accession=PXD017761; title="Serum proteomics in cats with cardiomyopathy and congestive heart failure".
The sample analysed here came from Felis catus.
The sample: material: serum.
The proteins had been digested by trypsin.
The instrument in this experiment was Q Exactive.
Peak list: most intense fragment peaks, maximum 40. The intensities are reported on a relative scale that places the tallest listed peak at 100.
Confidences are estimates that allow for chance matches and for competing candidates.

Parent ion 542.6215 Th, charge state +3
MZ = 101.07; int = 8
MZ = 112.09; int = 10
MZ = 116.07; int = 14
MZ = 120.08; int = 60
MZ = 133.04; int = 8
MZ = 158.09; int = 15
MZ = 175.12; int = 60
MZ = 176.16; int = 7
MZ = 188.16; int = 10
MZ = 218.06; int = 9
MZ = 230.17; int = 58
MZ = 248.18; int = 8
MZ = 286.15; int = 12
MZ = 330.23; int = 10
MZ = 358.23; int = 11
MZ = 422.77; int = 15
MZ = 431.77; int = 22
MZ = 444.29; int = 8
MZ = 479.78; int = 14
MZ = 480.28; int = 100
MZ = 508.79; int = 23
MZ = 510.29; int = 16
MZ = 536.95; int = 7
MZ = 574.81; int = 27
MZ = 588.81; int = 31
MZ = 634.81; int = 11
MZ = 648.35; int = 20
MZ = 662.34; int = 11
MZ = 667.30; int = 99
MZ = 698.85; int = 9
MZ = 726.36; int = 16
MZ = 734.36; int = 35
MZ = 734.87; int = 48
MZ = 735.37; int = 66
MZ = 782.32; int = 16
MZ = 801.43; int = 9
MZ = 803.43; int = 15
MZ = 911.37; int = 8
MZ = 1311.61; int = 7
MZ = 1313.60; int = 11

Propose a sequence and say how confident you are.
(+229.16)-QK(+229.16)EN(+0.98)GC(+57.02)FQR (confidence 99%)

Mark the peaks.
y1: 175.12
y5: 667.30
y6: 782.32
y7: 911.37
y8²⁺: 634.81
b1: 358.23
b3²⁺: 422.77
b4²⁺: 480.28
b5²⁺: 508.79
b6²⁺: 588.81
b7²⁺: 662.34
y1-NH3: 158.09
y2-NH3: 286.15
a1: 330.23
internal-GC(+57.02): 218.06
Imm-Q: 101.07
Imm-R-NH3: 112.09
Imm-F: 120.08
Imm-C(cam): 133.04
whole tag: 230.17